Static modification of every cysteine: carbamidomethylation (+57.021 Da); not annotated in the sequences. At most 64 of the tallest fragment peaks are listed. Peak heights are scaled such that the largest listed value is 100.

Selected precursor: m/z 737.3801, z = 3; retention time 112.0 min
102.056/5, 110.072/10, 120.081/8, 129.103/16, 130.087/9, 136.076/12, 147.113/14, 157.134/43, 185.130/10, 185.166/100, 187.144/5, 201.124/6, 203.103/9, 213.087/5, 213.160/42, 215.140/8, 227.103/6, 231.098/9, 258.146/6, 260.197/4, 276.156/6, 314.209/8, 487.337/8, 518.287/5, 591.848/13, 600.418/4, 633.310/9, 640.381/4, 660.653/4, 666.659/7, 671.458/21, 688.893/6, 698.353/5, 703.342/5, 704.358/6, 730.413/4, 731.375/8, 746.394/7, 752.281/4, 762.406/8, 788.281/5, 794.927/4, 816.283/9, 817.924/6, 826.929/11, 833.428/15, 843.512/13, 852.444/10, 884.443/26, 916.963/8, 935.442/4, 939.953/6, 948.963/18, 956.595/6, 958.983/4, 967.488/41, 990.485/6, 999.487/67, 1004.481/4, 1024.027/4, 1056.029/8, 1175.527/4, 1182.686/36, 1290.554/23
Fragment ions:
  147.113 y1+ +K
  260.197 y2+ +L
  487.337 y4+ +AR
  600.418 y5+ +I
  671.458 y6+ +A
  843.512 y8+ +GD
  956.595 y9+ +I
  1182.686 y11+ +PE
  591.848 y11++
  688.893 y13++ +GH
  762.406 y14++ +M[+15.9949]
  826.929 y15++ +E
  884.443 y16++ +D
  948.963 y17++ +E
  999.487 y18++ +T
  666.659 y18+++
  1056.029 y19++ +L
  704.358 y19+++
  213.160 b2+ +VL
  314.209 b3+ +T
  129.103 y1-H2O+
  130.087 y1-NH3+
  794.927 y15-CH4SO++
  817.924 y15-H2O++
  852.444 y16-CH4SO++
  916.963 y17-CH4SO++
  939.953 y17-H2O++
  967.488 y18-CH4SO++
  990.485 y18-H2O++
  1024.027 y19-CH4SO++
  185.166 a2+
  731.375 prec-H2O+++
  157.134 internal AI-CO
  185.130 internal AI
  187.144 internal LT-CO
  203.103 internal TE-CO
  213.087 internal TE-H2O
  215.140 internal LT
  227.103 internal PE
  231.098 internal TE
  102.056 Imm-E
  110.072 Imm-H
Putative peptide: VLTEDEM[+15.9949]GHPEIGDAIARLK
Certainty: 99%
Modifications: oxidation on M7; Calculated mass: 2209.1049 Da; Mass error: +6.1 ppm; Matched intensity: 81%; Backbone bonds with an ion: 15 of 19; Protein match: Farnesyl pyrophosphate synthase (FDPS, P14324); Protein positions: 93-112; Order not shown by the fragments: G8-H9, P10-E11, G13-D14, A17-R18

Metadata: Source organism: Homo sapiens. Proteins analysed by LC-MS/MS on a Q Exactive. Conditions of this sample: method: Q Exactive, LC-MS/MS. The peptides come from proteins digested with trypsin. Fragmentation | HCD.